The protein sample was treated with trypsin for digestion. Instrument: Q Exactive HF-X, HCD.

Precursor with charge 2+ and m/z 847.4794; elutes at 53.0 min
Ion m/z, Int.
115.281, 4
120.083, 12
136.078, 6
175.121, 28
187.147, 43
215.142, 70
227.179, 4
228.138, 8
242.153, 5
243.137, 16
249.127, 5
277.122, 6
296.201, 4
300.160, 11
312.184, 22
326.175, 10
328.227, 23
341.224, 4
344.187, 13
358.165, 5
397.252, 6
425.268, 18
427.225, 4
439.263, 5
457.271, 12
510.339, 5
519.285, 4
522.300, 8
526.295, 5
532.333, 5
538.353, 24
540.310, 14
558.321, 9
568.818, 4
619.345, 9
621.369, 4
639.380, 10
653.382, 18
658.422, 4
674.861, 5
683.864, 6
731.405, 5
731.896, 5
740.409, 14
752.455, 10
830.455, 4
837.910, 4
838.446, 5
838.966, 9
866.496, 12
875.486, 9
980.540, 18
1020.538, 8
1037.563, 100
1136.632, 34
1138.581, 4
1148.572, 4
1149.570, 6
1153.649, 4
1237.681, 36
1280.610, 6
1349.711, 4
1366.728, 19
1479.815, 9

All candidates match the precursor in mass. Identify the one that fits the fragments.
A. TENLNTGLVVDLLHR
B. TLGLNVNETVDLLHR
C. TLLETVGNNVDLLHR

It is C, TLLETVGNNVDLLHR. b and y ions that find a matching peak: 6 for A, 9 for B and 22 for C.

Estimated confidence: high
Explained peaks: y1 = 175.12, a2 = 187.15, b2 = 215.14, internal LL = 227.18, internal LE = 243.14, y2 = 312.18, internal LET-H2O = 326.18, b3 = 328.23, internal LET = 344.19, y3 = 425.27, b4-H2O = 439.26, b4 = 457.27, y9 2+ = 519.29, y4 = 538.35, b5-H2O = 540.31, b5 = 558.32, y10 2+ = 568.82, y11 2+ = 619.35, b6-H2O = 639.38, y5 = 653.38, y12-H2O 2+ = 674.86, y12 2+ = 683.86, y13-H2O 2+ = 731.41, y13-NH3 2+ = 731.90, y13 2+ = 740.41, y6 = 752.46, parent-NH3 2+ = 838.97, y7 = 866.50, y8 = 980.54, y9-NH3 = 1020.54, y9 = 1037.56, y10 = 1136.63, b11-H2O = 1138.58, y11 = 1237.68, y12-NH3 = 1349.71, y12 = 1366.73, y13 = 1479.82